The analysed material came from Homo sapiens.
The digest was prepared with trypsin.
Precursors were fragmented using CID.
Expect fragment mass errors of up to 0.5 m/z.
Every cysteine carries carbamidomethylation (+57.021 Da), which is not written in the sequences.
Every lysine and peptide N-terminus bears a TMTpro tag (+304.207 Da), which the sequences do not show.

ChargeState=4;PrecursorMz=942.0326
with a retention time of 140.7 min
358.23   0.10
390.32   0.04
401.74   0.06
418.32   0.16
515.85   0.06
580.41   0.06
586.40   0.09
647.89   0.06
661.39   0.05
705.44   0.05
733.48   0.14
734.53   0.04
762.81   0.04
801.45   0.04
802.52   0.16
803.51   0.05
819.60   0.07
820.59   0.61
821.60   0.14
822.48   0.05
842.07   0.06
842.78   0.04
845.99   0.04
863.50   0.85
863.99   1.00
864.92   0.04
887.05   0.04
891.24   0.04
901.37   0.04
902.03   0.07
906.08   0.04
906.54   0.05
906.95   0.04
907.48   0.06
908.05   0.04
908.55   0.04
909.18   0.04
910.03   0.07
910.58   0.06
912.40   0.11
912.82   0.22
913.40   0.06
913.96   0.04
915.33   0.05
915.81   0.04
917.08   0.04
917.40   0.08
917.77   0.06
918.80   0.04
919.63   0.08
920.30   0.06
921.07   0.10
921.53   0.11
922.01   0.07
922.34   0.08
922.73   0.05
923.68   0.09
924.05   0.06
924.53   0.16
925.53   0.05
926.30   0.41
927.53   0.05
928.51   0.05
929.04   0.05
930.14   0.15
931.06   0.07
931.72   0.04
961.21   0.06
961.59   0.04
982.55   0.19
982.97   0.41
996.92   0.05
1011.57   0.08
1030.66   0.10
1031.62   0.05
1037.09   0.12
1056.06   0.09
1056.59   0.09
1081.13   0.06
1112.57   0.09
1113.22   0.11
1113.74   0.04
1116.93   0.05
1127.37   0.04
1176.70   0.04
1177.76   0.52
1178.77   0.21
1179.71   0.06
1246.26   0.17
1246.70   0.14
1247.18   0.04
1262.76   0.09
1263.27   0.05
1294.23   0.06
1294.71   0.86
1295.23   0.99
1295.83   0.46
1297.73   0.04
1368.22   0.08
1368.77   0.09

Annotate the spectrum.
ion	m/z
y20+++	863.99
y20++	1295.23
b5	820.59
b8	1177.76
y23+++	982.97
y21+++	912.82
y19++	1246.26
b5-H2O	802.52
b1	418.32
b4	733.48
b5 isotope	821.60
b7	1030.66
y16++	1112.57
y15++	1056.06
b3	586.40
y21++	1368.22
y24+++	1011.57
b5-H2O isotope	803.51
b7 isotope	1031.62
a1	390.32
b4 isotope	734.53

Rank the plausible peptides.
LPAFSPLM[+15.9949]PPAVISQM[+15.9949]LLLDNPHKEPIR
Probability: 0.99

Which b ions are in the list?
b1, b3, b4, b5, b7 and b8.

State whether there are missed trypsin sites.
Cleavage was missed after K24, for a total of 1.

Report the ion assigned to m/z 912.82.
m/z 912.82 is identified as y21+++, representing the last 21 residues (MPPAVISQMLLLDNPHKEPIR), charge 3+.

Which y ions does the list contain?
y15, y16, y19, y20, y21, y23 and y24.